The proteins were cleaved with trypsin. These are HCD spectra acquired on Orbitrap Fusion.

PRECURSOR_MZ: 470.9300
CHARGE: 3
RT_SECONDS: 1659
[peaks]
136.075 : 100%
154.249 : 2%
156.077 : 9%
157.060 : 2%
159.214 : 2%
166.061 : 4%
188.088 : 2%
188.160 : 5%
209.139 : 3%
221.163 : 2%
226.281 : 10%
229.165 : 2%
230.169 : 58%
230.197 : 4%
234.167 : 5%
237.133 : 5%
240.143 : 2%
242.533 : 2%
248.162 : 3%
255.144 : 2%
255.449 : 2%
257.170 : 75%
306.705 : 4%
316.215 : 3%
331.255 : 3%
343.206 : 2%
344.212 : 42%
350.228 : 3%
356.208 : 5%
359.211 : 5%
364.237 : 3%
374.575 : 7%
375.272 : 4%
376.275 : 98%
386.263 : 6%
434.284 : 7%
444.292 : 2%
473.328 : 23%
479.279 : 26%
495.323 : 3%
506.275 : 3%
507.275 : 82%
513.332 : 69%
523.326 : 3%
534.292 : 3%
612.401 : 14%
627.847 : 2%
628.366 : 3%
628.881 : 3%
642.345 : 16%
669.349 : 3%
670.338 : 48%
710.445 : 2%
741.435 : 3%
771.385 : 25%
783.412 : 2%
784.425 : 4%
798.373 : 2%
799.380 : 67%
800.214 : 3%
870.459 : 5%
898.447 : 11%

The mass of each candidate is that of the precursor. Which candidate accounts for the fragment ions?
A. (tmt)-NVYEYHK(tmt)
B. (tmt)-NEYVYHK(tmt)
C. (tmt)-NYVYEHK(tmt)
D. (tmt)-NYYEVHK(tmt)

Answer: D ((tmt)-NYYEVHK(tmt)).

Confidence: firm, 99%
Explained peaks: 136.075 is immonium Y; 209.139 is internal VH-CO; 230.169 is tag ion; 237.133 is internal VH; 257.170 is y2 2+; 306.705 is y3 2+; 316.215 is a1; 344.212 is b1; 376.275 is y1; 479.279 is a2; 495.323 is y2-H2O; 507.275 is b2; 513.332 is y2; 534.292 is y6 2+; 612.401 is y3; 642.345 is a3; 670.338 is b3; 771.385 is a4; 799.380 is b4; 870.459 is a5; 898.447 is b5